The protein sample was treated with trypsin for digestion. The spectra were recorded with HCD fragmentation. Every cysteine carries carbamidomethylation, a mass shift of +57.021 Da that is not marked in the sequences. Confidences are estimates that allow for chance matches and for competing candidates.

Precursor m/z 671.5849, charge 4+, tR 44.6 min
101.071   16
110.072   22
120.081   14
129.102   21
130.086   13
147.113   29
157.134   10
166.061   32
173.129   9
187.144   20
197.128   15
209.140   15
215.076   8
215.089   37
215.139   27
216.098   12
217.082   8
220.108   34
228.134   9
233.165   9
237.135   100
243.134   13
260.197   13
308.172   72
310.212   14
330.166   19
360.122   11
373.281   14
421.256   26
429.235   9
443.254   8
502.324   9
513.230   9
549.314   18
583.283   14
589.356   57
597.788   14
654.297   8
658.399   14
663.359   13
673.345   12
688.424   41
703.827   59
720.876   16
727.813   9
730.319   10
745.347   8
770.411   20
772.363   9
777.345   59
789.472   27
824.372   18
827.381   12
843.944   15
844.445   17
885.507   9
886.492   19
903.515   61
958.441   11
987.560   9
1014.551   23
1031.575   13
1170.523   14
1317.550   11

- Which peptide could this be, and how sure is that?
  VHAIQCDVRDPDM[Oxidation]VQNTVSELIK
Certainty: 0.99

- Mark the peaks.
  b_2 237.135, b_3 308.172, y_8 903.515, b_12++ 703.827, b_13++ 777.345, y_5 589.356, y_6 688.424, y_1 147.113, internal EL-CO 215.139, y_7 789.472, b_4 421.256, y_9-NH3 1014.551, imm. H 110.072, y_1-H2O 129.102, y_3++ 187.144, y_8-NH3 886.492, internal SEL 330.166, b_5 549.314, b_7 824.372, imm. Q 101.071, a_2 209.140, b_10++ 597.788, y_3 373.281, y_1-NH3 130.086, y_9 1031.575, y_2 260.197, internal EL 243.134, internal NT 216.098, internal PDM[Oxidation] 360.122, y_8-H2O 885.507, internal VQ 228.134, internal VSEL 429.235, y_4 502.324, y_8-H2O++ 443.254, internal SE 217.082